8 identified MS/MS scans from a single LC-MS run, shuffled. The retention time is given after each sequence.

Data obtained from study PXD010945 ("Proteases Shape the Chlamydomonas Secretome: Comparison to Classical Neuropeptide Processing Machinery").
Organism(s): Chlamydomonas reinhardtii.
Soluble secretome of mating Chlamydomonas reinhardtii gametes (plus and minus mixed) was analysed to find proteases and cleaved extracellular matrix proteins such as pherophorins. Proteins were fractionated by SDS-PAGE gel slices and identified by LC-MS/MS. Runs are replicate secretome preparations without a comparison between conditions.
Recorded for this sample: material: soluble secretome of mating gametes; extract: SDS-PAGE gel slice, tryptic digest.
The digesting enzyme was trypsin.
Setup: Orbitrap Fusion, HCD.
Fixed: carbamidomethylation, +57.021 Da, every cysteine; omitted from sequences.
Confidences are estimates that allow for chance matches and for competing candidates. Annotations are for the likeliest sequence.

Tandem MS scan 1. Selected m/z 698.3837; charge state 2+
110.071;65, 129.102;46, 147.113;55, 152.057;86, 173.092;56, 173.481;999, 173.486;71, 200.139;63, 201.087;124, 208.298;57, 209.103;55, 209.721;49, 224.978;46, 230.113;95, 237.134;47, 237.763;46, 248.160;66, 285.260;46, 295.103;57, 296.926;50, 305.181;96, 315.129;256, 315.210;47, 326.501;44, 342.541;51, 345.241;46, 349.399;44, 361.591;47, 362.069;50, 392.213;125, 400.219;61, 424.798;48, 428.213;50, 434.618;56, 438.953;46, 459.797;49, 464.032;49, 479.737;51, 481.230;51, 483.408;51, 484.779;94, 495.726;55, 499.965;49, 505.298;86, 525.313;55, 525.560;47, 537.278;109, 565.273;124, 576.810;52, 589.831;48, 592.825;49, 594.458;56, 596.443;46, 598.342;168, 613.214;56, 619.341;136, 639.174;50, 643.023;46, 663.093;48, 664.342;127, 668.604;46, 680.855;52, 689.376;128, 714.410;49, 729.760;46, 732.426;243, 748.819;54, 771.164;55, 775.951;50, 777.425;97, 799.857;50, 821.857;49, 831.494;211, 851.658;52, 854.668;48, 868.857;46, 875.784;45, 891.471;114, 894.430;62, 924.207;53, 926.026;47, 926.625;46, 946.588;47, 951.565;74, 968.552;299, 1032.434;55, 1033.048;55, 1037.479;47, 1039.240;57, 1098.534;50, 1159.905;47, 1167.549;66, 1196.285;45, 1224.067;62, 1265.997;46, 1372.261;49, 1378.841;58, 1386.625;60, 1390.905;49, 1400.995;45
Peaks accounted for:
147.113 → y1
248.160 → y2
305.181 → y3
392.213 → y4
505.298 → y5
619.341 → y6
732.426 → y7
831.494 → y8
968.552 → y9
484.779 → y9^2+
598.342 → y11^2+
201.087 → b2
315.129 → b3
428.213 → b4
565.273 → b5
664.342 → b6
777.425 → b7
891.471 → b8
129.102 → y1-H2O
714.410 → y7-H2O
589.831 → y11-NH3^2+
173.092 → a2
400.219 → a4
537.278 → a5
689.376 → parent-H2O^2+
110.071 → H immonium
Proposed peptide: AENLHVLNLSGTK [firm, 99%]
Elution time: 65.4 minutes

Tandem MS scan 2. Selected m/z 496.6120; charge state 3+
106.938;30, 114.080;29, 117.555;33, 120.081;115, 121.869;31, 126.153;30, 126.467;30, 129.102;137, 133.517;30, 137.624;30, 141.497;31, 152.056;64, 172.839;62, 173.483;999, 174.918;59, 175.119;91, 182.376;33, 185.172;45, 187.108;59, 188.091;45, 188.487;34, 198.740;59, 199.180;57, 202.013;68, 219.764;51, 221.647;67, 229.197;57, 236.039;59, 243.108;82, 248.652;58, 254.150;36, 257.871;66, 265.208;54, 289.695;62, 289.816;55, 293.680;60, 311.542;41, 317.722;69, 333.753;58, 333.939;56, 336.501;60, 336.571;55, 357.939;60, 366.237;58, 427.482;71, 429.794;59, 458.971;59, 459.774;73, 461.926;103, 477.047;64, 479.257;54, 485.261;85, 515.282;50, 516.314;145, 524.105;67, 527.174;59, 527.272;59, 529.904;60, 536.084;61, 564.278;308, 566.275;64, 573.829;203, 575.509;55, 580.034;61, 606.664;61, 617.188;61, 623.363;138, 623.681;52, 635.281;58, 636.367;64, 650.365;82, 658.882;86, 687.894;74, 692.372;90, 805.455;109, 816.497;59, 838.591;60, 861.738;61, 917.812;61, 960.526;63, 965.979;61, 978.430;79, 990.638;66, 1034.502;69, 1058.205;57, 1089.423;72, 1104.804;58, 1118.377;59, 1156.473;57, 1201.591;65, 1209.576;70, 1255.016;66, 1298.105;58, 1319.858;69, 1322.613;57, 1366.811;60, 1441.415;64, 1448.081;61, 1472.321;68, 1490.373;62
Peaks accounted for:
175.119 → y1
564.278 → y4
692.372 → y5
805.455 → y6
459.774 → y7^2+
516.314 → y8^2+
573.829 → y9^2+
623.363 → y10^2+
658.882 → y11^2+
243.108 → b3
650.365 → y11-NH3^2+
Proposed peptide: NGAVDILLKPYER [firm, 99%]
Elution time: 87.5 minutes

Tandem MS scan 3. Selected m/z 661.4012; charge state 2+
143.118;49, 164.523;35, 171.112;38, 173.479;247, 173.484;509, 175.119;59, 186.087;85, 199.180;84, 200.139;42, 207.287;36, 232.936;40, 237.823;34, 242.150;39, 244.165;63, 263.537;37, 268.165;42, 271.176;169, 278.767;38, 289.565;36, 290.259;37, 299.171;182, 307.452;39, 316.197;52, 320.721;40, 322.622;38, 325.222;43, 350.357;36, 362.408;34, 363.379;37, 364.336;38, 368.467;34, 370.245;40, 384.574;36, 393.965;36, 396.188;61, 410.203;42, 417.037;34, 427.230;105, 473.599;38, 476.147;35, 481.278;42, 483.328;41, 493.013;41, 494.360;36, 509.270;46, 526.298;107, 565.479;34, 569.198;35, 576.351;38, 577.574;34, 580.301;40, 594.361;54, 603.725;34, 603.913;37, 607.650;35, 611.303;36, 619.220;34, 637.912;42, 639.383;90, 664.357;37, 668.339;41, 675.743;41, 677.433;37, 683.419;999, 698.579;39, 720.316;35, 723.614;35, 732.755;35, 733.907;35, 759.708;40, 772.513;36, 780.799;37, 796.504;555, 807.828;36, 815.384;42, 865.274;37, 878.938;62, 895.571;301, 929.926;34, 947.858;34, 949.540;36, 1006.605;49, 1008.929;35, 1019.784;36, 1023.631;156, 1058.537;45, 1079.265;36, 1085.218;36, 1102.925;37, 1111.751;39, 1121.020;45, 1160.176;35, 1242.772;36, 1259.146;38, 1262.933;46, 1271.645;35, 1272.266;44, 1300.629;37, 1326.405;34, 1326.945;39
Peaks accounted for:
175.119 → y1
683.419 → y6
796.504 → y7
895.571 → y8
1023.631 → y9
186.087 → b3
299.171 → b4
427.230 → b5
526.298 → b6
639.383 → b7
1006.605 → y9-NH3
410.203 → b5-NH3
509.270 → b6-NH3
271.176 → a4
268.165 → PAV internal
Proposed peptide: AGGLQVLPAVIQR [firm, 99%]
Elution time: 91.3 minutes

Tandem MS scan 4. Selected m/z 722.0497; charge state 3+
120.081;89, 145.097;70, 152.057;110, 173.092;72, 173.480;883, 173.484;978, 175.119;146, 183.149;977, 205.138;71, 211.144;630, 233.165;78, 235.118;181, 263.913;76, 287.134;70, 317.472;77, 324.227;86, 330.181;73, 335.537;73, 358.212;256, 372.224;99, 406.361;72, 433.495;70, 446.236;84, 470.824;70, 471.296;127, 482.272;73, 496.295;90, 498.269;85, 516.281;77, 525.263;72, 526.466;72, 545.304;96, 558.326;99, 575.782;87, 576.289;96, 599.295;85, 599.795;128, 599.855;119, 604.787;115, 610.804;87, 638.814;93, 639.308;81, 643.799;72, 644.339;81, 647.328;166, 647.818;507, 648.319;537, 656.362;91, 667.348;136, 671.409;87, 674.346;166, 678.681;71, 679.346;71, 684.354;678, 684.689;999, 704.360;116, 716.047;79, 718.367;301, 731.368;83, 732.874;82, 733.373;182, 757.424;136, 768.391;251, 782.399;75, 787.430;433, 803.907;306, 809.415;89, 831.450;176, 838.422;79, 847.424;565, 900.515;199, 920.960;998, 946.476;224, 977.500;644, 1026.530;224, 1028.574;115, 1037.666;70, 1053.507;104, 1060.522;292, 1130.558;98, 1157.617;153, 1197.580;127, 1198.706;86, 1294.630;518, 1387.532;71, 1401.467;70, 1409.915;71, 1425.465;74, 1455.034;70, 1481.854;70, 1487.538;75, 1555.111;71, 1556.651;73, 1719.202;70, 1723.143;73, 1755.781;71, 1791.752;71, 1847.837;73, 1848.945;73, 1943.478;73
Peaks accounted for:
175.119 → y1
576.289 → y4
647.328 → y5
718.367 → y6
831.450 → y7
946.476 → y8
1060.522 → y9
1197.580 → y10
599.295 → y10^2+
1294.630 → y11
647.818 → y11^2+
704.360 → y12^2+
732.874 → y13^2+
768.391 → y14^2+
803.907 → y15^2+
847.424 → y16^2+
920.960 → y17^2+
977.500 → y18^2+
684.354 → y19^3+
211.144 → b2
324.227 → b3
471.296 → b4
558.326 → b5
757.424 → b8
667.348 → b13^2+
638.814 → y11-H2O^2+
639.308 → y11-NH3^2+
838.422 → y16-H2O^2+
183.149 → a2
716.047 → parent-H2O^3+
235.118 → PH internal
287.134 → SAAG internal
358.212 → PLF internal
516.281 → PLFSA internal
120.081 → F immonium
648.319 → y11^2+ isotope
684.689 → y19^3+ isotope
Proposed peptide: IPLFSAAGLPHNDIAAQICR [firm, 99%]
Elution time: 102.9 minutes

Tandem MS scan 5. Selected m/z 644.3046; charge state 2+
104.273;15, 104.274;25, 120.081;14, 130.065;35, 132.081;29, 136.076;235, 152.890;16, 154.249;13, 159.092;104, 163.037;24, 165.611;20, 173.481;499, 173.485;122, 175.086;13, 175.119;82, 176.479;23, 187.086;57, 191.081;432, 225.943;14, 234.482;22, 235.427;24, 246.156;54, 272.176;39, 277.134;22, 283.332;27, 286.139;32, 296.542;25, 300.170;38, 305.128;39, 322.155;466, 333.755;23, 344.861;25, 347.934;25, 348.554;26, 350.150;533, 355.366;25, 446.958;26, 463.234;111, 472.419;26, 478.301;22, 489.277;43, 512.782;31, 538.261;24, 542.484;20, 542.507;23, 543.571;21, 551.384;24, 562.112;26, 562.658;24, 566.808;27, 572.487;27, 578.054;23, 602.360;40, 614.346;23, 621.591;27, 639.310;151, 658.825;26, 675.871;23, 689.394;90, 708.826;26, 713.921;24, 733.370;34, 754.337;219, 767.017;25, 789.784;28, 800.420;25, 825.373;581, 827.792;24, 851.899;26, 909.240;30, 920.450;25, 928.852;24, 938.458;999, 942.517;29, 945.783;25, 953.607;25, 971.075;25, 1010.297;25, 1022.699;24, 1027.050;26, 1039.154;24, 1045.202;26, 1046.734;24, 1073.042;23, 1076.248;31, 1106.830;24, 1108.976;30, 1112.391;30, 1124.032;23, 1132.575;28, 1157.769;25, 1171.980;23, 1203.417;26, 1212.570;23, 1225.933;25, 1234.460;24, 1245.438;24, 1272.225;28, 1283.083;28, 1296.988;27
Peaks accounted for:
175.119 → y1
246.156 → y2
538.261 → y4
639.310 → y5
754.337 → y6
825.373 → y7
938.458 → y8
350.150 → b2
463.234 → b3
920.450 → y8-H2O
322.155 → a2
272.176 → WL-CO internal
300.170 → WL internal
136.076 → Y immonium
159.092 → W immonium
Proposed peptide: YWLADTYEAR [firm, 99%]
Elution time: 79.2 minutes

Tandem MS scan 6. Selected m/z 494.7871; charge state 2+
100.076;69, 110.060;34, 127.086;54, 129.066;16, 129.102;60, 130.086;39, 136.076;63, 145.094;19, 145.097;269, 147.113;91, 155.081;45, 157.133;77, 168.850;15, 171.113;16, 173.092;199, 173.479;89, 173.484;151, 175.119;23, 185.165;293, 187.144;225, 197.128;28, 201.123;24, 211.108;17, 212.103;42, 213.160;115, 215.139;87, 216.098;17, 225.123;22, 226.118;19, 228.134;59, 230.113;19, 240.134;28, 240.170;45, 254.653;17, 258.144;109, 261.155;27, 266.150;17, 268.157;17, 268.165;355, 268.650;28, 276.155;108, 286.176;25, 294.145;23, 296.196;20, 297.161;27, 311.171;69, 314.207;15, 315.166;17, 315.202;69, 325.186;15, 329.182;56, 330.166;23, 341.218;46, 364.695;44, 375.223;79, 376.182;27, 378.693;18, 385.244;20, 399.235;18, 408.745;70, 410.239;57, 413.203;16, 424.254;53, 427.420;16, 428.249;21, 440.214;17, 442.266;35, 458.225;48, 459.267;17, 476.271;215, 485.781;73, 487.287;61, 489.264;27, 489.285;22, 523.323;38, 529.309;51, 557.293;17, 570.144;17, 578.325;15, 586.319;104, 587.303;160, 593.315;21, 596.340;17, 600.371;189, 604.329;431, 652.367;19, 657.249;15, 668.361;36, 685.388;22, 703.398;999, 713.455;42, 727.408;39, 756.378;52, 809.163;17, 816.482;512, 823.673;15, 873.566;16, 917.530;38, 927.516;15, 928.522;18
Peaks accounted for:
147.113 → y1
276.155 → y2
375.223 → y3
476.271 → y4
604.329 → y5
703.398 → y6
816.482 → y7
408.745 → y7^2+
917.530 → y8
459.267 → y8^2+
173.092 → b2
286.176 → b3
385.244 → b4
129.102 → y1-H2O
130.086 → y1-NH3
258.144 → y2-H2O
586.319 → y5-H2O
587.303 → y5-NH3
685.388 → y6-H2O
155.081 → b2-H2O
268.165 → b3-H2O
596.340 → b6-H2O
145.097 → a2
485.781 → parent-H2O^2+
185.165 → IV-CO internal
187.144 → TI-CO internal
197.128 → TI-H2O internal
201.123 → TV internal
212.103 → QT-H2O internal
213.160 → IV internal
215.139 → TI internal
228.134 → VQ internal
230.113 → QT internal
296.196 → TIV-H2O internal
311.171 → VQT-H2O internal
314.207 → TIV internal
329.182 → VQT internal
330.166 → TVE internal
341.218 → IVQ internal
428.249 → VQTV internal
442.266 → TIVQ internal
458.225 → QTVE internal
Proposed peptide: ATIVQTVEK [firm, 99%]
Elution time: 45.6 minutes

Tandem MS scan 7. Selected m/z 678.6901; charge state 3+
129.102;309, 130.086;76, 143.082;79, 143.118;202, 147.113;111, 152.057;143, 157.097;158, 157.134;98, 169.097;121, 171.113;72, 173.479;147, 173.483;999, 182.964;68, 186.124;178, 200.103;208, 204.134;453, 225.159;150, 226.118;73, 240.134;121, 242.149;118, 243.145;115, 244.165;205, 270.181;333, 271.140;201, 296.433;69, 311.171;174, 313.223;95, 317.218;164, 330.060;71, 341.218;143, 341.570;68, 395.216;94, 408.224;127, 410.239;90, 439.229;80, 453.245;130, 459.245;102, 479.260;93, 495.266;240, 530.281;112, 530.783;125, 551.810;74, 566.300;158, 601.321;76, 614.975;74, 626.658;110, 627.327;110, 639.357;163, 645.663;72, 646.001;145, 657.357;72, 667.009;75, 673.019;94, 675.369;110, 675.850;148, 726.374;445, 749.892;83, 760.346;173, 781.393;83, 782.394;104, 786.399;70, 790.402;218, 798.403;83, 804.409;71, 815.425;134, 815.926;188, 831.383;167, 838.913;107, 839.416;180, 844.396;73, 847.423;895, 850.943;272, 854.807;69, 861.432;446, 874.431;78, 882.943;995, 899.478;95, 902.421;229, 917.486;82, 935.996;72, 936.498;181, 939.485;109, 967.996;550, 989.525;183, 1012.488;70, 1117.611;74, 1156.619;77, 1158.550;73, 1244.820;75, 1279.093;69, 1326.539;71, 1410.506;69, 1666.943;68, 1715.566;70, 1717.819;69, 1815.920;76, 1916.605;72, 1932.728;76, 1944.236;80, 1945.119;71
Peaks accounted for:
147.113 → y1
204.134 → y2
317.218 → y3
675.369 → y6
804.409 → y7
861.432 → y8
989.525 → y9
495.266 → y9^2+
551.810 → y10^2+
675.850 → y12^2+
726.374 → y13^2+
790.402 → y14^2+
847.423 → y15^2+
882.943 → y16^2+
939.485 → y17^2+
626.658 → y17^3+
967.996 → y18^2+
645.663 → y18^3+
157.097 → b2
270.181 → b3
341.218 → b4
130.086 → y1-NH3
186.124 → y2-H2O
657.357 → y6-H2O
786.399 → y7-H2O
781.393 → y14-H2O^2+
815.425 → y15-CH4SO^2+
838.913 → y15-NH3^2+
850.943 → y16-CH4SO^2+
874.431 → y16-NH3^2+
935.996 → y18-CH4SO^2+
129.102 → a2
313.223 → a4
673.019 → parent-NH3^3+
143.118 → GL-CO internal
171.113 → GL internal
242.149 → QI internal
646.001 → y18^3+ isotope
815.926 → y15-CH4SO^2+ isotope
839.416 → y15-NH3^2+ isotope
Proposed peptide: VGLANQTTM[Oxidation]LKGETEQIGK [firm, 99%]
Elution time: 61.0 minutes

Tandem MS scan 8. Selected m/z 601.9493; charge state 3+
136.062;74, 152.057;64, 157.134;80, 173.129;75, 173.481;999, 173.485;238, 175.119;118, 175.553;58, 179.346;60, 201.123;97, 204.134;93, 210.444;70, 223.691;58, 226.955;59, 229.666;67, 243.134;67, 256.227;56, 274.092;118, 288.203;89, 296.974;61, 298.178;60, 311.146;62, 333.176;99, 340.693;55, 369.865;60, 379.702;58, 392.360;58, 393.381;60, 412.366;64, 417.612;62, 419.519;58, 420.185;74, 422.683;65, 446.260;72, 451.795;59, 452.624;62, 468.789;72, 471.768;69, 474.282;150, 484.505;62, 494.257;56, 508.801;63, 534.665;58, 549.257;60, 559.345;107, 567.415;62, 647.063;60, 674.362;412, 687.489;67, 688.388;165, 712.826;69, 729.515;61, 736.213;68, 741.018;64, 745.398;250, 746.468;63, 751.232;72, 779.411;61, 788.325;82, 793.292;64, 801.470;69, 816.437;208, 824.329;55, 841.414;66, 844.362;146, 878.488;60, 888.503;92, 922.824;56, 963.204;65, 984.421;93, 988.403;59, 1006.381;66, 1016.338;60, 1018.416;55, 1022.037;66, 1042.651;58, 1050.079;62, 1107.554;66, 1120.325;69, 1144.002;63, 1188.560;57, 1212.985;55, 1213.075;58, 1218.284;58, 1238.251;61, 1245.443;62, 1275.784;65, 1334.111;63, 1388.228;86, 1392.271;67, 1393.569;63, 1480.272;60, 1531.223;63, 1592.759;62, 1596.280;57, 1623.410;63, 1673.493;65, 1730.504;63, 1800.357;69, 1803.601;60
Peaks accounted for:
175.119 → y1
288.203 → y2
474.282 → y3
674.362 → y5
745.398 → y6
816.437 → y7
1188.560 → y11
788.325 → b8
988.403 → b10
157.134 → a2
Proposed peptide: ALAECAGDAEAAAEWLR [firm, 99%]
Elution time: 95.2 minutes